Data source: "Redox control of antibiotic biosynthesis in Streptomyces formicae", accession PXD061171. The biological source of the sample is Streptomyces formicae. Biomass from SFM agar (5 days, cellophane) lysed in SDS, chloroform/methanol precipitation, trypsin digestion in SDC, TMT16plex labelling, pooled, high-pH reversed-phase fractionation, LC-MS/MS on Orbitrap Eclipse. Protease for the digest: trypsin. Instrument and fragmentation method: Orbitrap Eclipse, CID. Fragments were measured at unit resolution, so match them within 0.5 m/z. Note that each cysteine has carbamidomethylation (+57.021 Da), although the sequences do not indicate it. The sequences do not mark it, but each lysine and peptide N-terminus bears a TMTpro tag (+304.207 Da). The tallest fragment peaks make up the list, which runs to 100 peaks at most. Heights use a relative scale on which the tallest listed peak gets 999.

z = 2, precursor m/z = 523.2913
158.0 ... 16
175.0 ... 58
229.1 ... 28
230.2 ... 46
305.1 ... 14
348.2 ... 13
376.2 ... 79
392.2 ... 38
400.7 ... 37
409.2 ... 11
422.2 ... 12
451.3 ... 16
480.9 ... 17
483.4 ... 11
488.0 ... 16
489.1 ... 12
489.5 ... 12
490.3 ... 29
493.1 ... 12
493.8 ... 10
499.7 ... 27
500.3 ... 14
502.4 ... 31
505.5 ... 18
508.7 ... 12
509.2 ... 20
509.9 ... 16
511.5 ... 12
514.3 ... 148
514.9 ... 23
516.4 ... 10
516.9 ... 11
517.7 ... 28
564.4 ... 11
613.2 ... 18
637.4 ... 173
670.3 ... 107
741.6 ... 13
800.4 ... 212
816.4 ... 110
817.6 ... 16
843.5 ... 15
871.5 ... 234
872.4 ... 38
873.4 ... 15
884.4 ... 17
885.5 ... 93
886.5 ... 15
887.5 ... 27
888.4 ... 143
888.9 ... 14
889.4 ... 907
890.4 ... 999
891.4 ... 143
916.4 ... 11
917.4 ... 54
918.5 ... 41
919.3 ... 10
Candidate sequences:
#1 AGGFYAR | firm, 99%
PTMs: only the fixed ones | Precursor error: +0.3 ppm | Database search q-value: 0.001 | Source protein: Butyryl-CoA dehydrogenase (KY5_5837, A0A291QHD7) | Position in protein: 470-476 | Precursor neutral mass: 1044.568 Da | Order not shown by the fragments: none
Labelled peaks:
175.0 → y1
670.3 → y6
376.2 → b1
490.3 → b3
637.4 → b4
800.4 → b5
871.5 → b6
229.1 → y2-NH3
392.2 → y3-NH3
514.3 → precursor-H2O(2+)
872.4 → b6 M+1